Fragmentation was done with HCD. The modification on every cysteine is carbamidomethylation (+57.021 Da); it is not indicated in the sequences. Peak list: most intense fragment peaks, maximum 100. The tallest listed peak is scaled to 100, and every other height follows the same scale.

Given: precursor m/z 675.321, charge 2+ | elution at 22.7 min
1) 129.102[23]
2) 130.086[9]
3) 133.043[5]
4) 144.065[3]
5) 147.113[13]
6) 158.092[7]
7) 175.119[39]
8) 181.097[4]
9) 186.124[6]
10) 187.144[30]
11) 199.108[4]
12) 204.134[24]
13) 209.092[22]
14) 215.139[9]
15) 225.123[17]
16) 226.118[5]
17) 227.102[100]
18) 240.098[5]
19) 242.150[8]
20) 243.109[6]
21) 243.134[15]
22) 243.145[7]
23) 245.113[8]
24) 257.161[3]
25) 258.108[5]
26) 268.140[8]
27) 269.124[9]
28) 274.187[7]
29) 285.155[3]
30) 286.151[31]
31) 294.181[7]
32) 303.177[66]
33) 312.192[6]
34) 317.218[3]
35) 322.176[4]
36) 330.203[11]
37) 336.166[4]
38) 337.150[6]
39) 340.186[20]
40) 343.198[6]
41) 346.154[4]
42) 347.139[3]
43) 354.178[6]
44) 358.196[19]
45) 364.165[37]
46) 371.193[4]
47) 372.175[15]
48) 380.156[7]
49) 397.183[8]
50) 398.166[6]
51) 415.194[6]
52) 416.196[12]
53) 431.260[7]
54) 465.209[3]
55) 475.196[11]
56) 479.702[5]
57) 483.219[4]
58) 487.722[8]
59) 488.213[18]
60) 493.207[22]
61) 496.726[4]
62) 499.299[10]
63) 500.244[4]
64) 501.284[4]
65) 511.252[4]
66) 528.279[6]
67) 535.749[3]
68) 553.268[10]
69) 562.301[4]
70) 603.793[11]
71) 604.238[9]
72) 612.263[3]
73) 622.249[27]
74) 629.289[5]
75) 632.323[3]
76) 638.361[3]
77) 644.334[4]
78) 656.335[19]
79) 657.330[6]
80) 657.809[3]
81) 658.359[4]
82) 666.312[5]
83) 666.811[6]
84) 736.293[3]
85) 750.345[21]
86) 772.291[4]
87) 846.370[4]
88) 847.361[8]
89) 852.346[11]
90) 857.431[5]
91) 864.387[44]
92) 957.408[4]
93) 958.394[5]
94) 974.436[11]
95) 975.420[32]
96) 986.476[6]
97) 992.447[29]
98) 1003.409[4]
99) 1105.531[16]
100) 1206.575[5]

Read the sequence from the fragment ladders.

The precursor is at m/z 675.321, its charge is 2+, and its neutral mass is 1348.627 Da.

y series, read from the C-terminus, starting from water plus a proton (19.018):
y1 147.113: +128.095 = K
y2 204.134: +57.021 = G
y3 364.165: +160.031 = C(+57.02)
y4 493.207: +129.042 = E
y5 622.249: +129.042 = E
y6 750.345: +128.096 = K
y7 864.387: +114.042 = N
y8 992.447: +128.060 = Q
y9 1105.531: +113.084 = L/I
y10 1206.575: +101.044 = T
Intact peptide (MH+) less the final y ion: 143.06 = T with the terminal +42.01

b ladder, read from the N-terminal end, beginning with a proton (1.007):
b1 144.065: +143.058 = T with the terminal +42.01
b2 245.113: +101.048 = T
b3 358.196: +113.083 = L/I
b? 857.431: +499.235 = a stretch that the mass alone does not identify
b? 986.476: +129.045 = E
From: last b ion; to: whole peptide (MH+ - H2O); difference: 345.15 = a stretch that the mass alone does not identify

For the matched peptide, (+42.01)-TTLQNKEECGK, the calculated mass is 1348.629 Da. The mass differences alone cannot distinguish L from I.

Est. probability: 99%
Labelled peaks:
147.113 y_1
204.134 y_2
364.165 y_3
493.207 y_4
622.249 y_5
750.345 y_6
864.387 y_7
992.447 y_8
496.726 y_8^2
1105.531 y_9
553.268 y_9^2
1206.575 y_10
603.793 y_10^2
144.065 b_1
245.113 b_2
358.196 b_3
857.431 b_7
986.476 b_8
129.102 y_1-H2O
130.086 y_1-NH3
186.124 y_2-H2O
346.154 y_3-H2O
347.139 y_3-NH3
475.196 y_4-H2O
604.238 y_5-H2O
846.370 y_7-H2O
847.361 y_7-NH3
974.436 y_8-H2O
975.420 y_8-NH3
487.722 y_8-H2O^2
488.213 y_8-NH3^2
227.102 b_2-H2O
340.186 b_3-H2O
330.203 a_3
666.312 parent-H2O^2
666.811 parent-NH3^2
187.144 int. TL-CO
215.139 int. TL
242.150 int. LQ
243.109 int. QN
243.145 int. NK
343.198 int. TLQ
500.244 int. QNKE
133.043 imm C(cam)